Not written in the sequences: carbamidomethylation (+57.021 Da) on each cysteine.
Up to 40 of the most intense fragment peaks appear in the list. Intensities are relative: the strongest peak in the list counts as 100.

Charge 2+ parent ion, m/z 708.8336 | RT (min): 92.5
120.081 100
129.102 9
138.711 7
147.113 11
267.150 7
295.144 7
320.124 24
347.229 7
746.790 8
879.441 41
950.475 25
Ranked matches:
1. GDFFASEQSTTVK 90%
Modified residues: none | Monoisotopic mass: 1415.6569 Da | Error: -3.0 ppm | Share of listed intensity explained: 94% | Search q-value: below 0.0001 | Protein match: Isocitrate dehydrogenase (NADP(+)) (IDH1, B8BR03) | Location: 105-117 | Neutral mass: 1415.653 Da
Interpreted peaks: 120.081 = Imm-F | 129.102 = y1-H2O | 147.113 = y1 | 267.150 = FF-CO internal | 295.144 = FF internal | 320.124 = b3 | 347.229 = y3 | 879.441 = y8 | 950.475 = y9

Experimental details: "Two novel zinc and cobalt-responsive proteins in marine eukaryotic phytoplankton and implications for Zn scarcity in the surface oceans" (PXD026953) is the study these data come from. Recorded for this sample: organism: Thalassiosira pseudonana; strain: CCMP1335; material: whole cells; treatment: zinc added (no cobalt); time: log phase; medium: EDTA-buffered trace metal seawater medium. Proteolysis: trypsin. The experiment used Q Exactive as its mass spectrometer.